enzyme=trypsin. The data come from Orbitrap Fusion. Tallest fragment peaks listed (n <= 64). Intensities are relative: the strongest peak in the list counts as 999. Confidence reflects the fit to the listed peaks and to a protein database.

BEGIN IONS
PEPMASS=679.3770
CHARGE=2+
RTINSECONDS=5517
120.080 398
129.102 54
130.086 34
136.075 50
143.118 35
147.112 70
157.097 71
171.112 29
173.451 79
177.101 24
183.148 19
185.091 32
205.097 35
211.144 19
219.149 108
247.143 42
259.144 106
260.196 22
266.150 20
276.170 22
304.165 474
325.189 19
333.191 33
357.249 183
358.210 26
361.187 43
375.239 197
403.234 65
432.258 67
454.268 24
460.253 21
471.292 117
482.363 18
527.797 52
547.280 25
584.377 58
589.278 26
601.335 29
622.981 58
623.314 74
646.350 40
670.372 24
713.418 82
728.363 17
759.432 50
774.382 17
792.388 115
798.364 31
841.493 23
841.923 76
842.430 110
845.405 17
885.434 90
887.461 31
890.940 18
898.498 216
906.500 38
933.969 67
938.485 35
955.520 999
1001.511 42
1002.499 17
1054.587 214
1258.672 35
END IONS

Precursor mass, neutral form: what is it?
The neutral mass is 1356.739 Da, from (m/z − 1.00728) × 2.

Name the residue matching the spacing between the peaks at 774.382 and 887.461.
The gap comes to 113.079. The residue that fits is leucine or isoleucine (L/I), residue mass 113.084.

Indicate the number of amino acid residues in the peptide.
It has 13 residues.

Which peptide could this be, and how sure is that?
1) VGFVGGQEINPIK	almost certain, 99%

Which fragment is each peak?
{"120.08": "imm. F", "129.10": "a2", "130.09": "y1-NH3", "147.11": "y1", "157.10": "b2", "177.10": "internal GF-CO", "183.15": "internal PI-CO", "205.10": "internal GF", "211.14": "internal PI", "219.15": "internal FV-CO", "247.14": "internal FV", "260.20": "y2", "276.17": "a3", "304.17": "b3", "325.19": "internal INP", "357.25": "y3", "361.19": "internal GFVG", "375.24": "a4", "403.23": "b4", "454.27": "y4-NH3", "460.25": "b5", "471.29": "y4", "527.80": "y10++", "584.38": "y5", "601.34": "y11++", "670.37": "prec-H2O++", "713.42": "y6", "774.38": "b8", "887.46": "b9", "898.50": "y8", "938.49": "y9-NH3", "955.52": "y9", "1001.51": "b10", "1054.59": "y10", "1258.67": "y12"}
Likely also present: VAPSVGAEQEYFLVDREK/3 at m/z 679.68, with b2 171.11, y3 432.26, y4 547.28, y5 646.35, y6 759.43, y7 906.50